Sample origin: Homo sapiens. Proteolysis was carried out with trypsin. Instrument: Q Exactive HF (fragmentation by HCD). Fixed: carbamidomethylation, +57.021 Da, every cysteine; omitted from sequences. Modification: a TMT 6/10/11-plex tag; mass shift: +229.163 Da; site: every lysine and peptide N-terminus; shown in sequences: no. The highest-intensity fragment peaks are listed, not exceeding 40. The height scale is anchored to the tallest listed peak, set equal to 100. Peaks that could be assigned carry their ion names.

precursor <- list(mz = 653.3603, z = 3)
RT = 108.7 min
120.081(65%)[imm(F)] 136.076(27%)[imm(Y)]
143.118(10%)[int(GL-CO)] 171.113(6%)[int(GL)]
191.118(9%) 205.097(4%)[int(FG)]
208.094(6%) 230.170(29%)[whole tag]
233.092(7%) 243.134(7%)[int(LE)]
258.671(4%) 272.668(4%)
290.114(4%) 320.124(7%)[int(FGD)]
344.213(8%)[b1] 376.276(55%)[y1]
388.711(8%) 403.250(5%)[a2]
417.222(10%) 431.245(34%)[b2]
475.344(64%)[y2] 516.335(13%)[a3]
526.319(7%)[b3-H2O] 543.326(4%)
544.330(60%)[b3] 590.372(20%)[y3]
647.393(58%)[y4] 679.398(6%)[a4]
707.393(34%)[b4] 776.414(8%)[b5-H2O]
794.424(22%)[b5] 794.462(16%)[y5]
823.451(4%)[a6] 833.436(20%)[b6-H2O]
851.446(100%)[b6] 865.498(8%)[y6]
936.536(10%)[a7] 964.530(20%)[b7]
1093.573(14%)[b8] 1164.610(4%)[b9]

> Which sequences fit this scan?
NSIYSGLEAFGDVK
ID confidence: 99%

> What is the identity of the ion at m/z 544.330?
The signal at m/z 544.330 corresponds to b3, namely the first 3 residues (NSI), charge 1+.

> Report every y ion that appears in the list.
y1, y2, y3, y4, y5 and y6.

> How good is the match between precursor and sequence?
The error is +1.4 ppm, given a calculated m/z of 653.3594.

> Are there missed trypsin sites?
Zero missed sites.